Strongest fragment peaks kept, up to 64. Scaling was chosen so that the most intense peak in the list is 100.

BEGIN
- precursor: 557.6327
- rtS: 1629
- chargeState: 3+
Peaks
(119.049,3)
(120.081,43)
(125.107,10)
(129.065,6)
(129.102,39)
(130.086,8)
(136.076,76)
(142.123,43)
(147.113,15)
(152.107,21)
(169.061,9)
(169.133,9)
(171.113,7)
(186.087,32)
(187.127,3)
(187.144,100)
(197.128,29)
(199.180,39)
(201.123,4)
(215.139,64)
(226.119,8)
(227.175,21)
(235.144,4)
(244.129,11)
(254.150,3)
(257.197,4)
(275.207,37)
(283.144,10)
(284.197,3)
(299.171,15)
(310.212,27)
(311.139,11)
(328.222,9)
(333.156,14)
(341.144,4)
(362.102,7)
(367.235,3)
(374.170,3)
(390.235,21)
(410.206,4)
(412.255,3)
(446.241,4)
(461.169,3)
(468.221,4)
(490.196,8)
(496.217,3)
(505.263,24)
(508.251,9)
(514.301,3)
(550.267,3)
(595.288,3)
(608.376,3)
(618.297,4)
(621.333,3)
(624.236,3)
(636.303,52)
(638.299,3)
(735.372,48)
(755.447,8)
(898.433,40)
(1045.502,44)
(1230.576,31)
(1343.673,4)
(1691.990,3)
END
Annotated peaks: 147.113 (y1) | 275.207 (y2) | 390.235 (y3) | 505.263 (y4) | 636.303 (y5) | 735.372 (y6) | 898.433 (y7) | 1045.502 (y8) | 1230.576 (y10) | 1343.673 (y11) | 215.139 (b2) | 328.222 (b3) | 129.102 (y1-H2O) | 130.086 (y1-NH3) | 257.197 (y2-H2O) | 244.129 (y4-H2O(2+)) | 618.297 (y5-H2O) | 197.128 (b2-H2O) | 310.212 (b3-H2O) | 608.376 (b6-H2O) | 755.447 (b7-H2O) | 187.144 (a2) | 171.113 (internal LG) | 186.087 (internal GQ) | 199.180 (internal LL-CO) | 227.175 (internal LL) | 283.144 (internal FY-CO) | 284.197 (internal LLG) | 299.171 (internal LGQ) | 311.139 (internal FY) | 333.156 (internal GQF) | 362.102 (internal MDD) | 410.206 (internal FYV) | 412.255 (internal LLGQ) | 446.241 (internal LGQF) | 461.169 (internal VMDD) | 490.196 (internal MDDK) | 496.217 (internal GQFY) | 120.081 (imm(F)) | 136.076 (imm(Y))
Shortlist:
  LTLLGQFYVMDDKK | firm
Modifications: none; Monoisotopic mass: 1669.8749 Da; Share of listed intensity explained: 85%; Bond coverage: 11 of 13; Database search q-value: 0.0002; Protein match: Elongation factor Ts (tsf, P55975); Location: 295-308; Protein's organism: Helicobacter pylori; Precursor neutral mass: 1669.876 Da; Order not fixed by the main ion series: L1-T2, G5-Q6

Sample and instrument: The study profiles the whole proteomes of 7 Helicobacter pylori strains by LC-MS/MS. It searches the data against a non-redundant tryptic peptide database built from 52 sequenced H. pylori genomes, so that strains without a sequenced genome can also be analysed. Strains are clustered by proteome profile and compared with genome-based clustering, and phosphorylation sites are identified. Sample conditions: organism: Helicobacter pylori. For digestion, trypsin was used.